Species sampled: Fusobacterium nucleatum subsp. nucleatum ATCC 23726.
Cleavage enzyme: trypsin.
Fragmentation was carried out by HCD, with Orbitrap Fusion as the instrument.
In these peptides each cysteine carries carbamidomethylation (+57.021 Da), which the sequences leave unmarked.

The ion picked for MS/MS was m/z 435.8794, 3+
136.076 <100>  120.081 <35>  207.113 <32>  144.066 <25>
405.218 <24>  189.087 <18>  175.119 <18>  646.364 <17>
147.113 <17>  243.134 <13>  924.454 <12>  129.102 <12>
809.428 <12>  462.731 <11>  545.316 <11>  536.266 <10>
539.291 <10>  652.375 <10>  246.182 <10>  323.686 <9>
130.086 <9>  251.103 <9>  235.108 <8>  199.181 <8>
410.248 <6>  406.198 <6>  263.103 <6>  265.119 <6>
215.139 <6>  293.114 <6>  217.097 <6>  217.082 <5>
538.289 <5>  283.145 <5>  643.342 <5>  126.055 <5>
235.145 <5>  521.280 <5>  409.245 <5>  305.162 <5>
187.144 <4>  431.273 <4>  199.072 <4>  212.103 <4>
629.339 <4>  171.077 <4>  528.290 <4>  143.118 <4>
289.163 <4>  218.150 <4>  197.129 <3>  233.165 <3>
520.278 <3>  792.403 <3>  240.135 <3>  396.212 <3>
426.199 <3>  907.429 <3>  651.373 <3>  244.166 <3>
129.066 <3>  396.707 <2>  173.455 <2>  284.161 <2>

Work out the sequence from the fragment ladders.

The neutral mass of the precursor (m/z 435.8794, 3+) is 1304.616 Da.

Series: y; read from: C-terminus; start: water plus a proton (19.018):
y1 175.119: +156.101 = R
y2 289.163: +114.044 = N
y3 431.273: +142.110 = K(+14.02)
y4 545.316: +114.043 = N
y5 646.364: +101.048 = T
y6 809.428: +163.064 = Y
y7 924.454: +115.026 = D
Mass difference, last y ion to MH+: 381.17 = a stretch that the mass alone does not identify

That gives <381.17>DYTNK(+14.02)NR; these steps do not settle the rest.

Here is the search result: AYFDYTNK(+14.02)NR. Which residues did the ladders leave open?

The gap of 381.17 is AYF, calculated 381.169.
Whole peptide: calculated 1304.615 Da, measured 1304.616.

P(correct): 0.90
Labelled peaks:
ion	m/z
y1	175.119
y2	289.163
y3	431.273
y4	545.316
y5	646.364
y5^2	323.686
y6	809.428
y6^2	405.218
y7	924.454
y7^2	462.731
y8^2	536.266
b2	235.108
y4-17	528.290
y5-17	629.339
y6-17	792.403
y6-18^2	396.212
y6-17^2	396.707
y7-17	907.429
b2-18	217.097
a2	207.113
internal FD	263.103
internal YT	265.119
F immonium	120.081
Y immonium	136.076